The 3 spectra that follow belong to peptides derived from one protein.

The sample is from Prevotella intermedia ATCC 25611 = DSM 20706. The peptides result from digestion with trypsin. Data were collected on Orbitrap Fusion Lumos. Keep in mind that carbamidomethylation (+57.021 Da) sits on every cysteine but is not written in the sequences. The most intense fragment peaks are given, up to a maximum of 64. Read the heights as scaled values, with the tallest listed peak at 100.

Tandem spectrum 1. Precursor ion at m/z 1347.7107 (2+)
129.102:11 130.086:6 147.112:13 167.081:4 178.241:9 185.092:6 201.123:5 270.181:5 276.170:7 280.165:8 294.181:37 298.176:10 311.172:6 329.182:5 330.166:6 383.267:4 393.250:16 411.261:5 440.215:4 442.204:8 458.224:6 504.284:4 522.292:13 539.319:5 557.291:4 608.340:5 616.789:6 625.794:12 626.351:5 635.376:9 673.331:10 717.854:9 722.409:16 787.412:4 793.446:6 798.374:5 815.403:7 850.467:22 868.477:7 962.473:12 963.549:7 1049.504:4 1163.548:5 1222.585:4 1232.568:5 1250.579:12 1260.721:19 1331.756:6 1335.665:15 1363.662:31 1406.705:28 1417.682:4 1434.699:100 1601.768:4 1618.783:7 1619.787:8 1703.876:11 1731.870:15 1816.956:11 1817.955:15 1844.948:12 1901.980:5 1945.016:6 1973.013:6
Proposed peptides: {"[Gln->pyro-Glu]-QSSRPYLFSNSLAPSIIGASLEVFK": "very high, 99%"}
Interpreted peaks: {"1434.70": "b13", "294.18": "y2", "1363.66": "b12", "1406.71": "a13", "850.47": "y8", "1260.72": "y12", "393.25": "y3", "722.41": "y6", "1335.67": "a12", "1731.87": "b16", "1817.96": "a17+i", "522.29": "y4", "147.11": "y1", "1844.95": "b17", "962.47": "b8", "1250.58": "b11", "1816.96": "a17", "129.10": "y1-18", "1703.88": "a16", "673.33": "b12-18^2", "298.18": "int PSI", "635.38": "y5", "717.85": "b13^2", "1619.79": "b15+i", "442.20": "b4", "280.17": "int PSI-18", "815.40": "b7", "276.17": "y2-18", "963.55": "y9", "1618.78": "b15", "793.45": "y7", "1973.01": "b19", "330.17": "int SLE", "1331.76": "y13", "1945.02": "a19", "130.09": "y1-17", "185.09": "int PS", "411.26": "int PSII", "329.18": "int IGAS", "1163.55": "b10", "201.12": "int SL", "1901.98": "b18", "539.32": "int PSIIGA", "798.37": "b7-17", "1232.57": "b11-18", "1417.68": "b13-17", "167.08": "int PS-18", "1049.50": "b9", "1222.59": "a11", "787.41": "a7", "1601.77": "b15-17", "504.28": "y4-18"}

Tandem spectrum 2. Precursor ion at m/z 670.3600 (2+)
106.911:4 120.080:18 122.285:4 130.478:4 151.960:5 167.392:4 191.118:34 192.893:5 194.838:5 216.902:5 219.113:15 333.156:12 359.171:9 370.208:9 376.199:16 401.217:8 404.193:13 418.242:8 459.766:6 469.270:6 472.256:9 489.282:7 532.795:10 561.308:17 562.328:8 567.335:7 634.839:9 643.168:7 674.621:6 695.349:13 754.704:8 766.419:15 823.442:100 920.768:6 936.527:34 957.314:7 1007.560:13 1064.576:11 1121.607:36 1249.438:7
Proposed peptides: {"AFGGALGGFTTGRK": "very high, 99%"}
Interpreted peaks: {"823.44": "y8", "1121.61": "y12", "936.53": "y9", "191.12": "a2", "120.08": "imm F", "561.31": "y12^2", "376.20": "a5", "219.11": "b2", "766.42": "y7", "1007.56": "y10", "404.19": "b5", "333.16": "b4", "1064.58": "y11", "532.80": "y11^2", "634.84": "y13^2", "562.33": "y5", "459.77": "y9-18^2"}

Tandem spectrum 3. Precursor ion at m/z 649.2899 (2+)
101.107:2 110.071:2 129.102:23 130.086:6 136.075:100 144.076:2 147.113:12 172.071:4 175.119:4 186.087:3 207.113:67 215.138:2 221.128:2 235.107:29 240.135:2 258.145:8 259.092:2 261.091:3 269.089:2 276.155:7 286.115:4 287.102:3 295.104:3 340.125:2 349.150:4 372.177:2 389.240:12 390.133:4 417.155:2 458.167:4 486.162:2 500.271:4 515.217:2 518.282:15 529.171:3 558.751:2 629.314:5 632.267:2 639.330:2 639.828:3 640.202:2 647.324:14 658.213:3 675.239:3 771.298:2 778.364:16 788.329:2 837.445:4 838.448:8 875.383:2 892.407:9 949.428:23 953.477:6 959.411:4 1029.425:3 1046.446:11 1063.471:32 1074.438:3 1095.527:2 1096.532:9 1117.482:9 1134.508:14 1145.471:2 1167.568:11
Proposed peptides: {"YANGNMEELEK": "very high, 99%"}
Interpreted peaks: {"136.08": "imm Y", "207.11": "a2", "1063.47": "y9", "235.11": "b2", "129.10": "y1-18", "949.43": "y8", "778.36": "y6", "518.28": "y4", "647.32": "y5", "1134.51": "y10", "389.24": "y3", "147.11": "y1", "1046.45": "y9-17", "892.41": "y7", "1117.48": "y10-17", "258.15": "y2-18", "276.16": "y2", "130.09": "y1-17", "629.31": "y5-18", "349.15": "b3", "500.27": "y4-18", "286.12": "int NGN", "390.13": "int MEE", "172.07": "int NG", "261.09": "int ME", "186.09": "int AN", "417.16": "int NGNM", "259.09": "int EE", "875.38": "y7-17", "372.18": "int EEL", "558.75": "y10-18^2", "101.11": "imm K", "144.08": "int NG-28"}

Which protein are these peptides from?
2-amino-3-ketobutyrate coenzyme A ligase (kbl, A0A2G9II59).

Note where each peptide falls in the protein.
YANGNMEELEK (152-162), AFGGALGGFTTGRK (242-255), QSSRPYLFSNSLAPSIIGASLEVFK (263-287).

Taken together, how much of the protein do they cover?
Sequence coverage is 13% (50 of 395 residues).